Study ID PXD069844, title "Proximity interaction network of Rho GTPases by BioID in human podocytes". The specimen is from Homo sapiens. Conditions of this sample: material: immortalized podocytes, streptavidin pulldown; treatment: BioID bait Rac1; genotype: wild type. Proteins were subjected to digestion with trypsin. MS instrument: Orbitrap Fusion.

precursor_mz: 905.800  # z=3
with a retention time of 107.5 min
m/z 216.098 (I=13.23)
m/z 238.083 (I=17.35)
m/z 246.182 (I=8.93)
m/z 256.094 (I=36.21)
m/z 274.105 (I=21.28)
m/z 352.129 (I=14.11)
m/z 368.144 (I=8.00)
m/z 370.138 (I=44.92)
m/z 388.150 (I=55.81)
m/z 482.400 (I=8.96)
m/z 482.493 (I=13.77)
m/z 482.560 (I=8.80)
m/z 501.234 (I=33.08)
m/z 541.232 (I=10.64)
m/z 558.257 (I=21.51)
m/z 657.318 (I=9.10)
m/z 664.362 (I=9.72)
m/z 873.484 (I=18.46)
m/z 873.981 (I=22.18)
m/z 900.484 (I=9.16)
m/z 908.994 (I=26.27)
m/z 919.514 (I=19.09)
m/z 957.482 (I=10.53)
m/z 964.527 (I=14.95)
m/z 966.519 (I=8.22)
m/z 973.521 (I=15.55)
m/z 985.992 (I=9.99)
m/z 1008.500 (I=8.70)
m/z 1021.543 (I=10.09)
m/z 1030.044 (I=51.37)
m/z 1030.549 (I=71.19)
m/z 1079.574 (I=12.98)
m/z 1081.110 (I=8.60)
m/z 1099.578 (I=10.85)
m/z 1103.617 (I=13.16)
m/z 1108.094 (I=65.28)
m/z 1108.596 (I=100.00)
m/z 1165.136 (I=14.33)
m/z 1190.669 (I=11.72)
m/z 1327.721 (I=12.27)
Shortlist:
* [Formyl]-GSTNLGVNQAGFTLHSAIYAARPDVK (0.40)
Peak labels: y21++ isotope at 1108.596, y19++ isotope at 1030.549, y21++ at 1108.094, b4 at 388.150, y19++ at 1030.044, b4-H2O at 370.138, b3-H2O at 256.094, b5 at 501.234, y17++ at 908.994, y16++ isotope at 873.981, b6 at 558.257, b3 at 274.105, y8 at 919.514, y16++ at 873.484, y18-NH3++ at 964.527, int TN at 216.098, y10 at 1103.617, y20++ at 1079.574, y12 at 1327.721, y11 at 1190.669, y21-NH3++ at 1099.578, b6-NH3 at 541.232, y19-NH3++ at 1021.543, y12++ at 664.362, y17-NH3++ at 900.484, b7 at 657.318, y2 at 246.182